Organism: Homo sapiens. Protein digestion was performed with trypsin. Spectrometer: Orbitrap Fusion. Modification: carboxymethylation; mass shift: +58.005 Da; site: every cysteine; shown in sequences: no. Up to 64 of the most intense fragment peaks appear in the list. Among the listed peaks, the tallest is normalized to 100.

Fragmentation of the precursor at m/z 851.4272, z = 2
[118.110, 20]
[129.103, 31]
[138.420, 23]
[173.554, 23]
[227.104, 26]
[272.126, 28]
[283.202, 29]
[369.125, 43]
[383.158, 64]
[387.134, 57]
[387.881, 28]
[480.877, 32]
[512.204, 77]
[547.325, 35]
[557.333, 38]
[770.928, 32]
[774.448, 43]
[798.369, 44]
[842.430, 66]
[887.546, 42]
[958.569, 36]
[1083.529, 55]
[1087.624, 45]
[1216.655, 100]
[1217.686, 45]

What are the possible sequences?
CPQVEEAIVQSGQKK, probability 99%

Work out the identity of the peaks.
547.33 [y5], 774.45 [y7], 887.55 [y8], 958.57 [y9], 1087.62 [y10], 1216.66 [y11], 770.93 [y14++], 387.13 [b3], 129.10 [y1-H2O], 369.13 [b3-H2O], 842.43 [precursor-H2O++]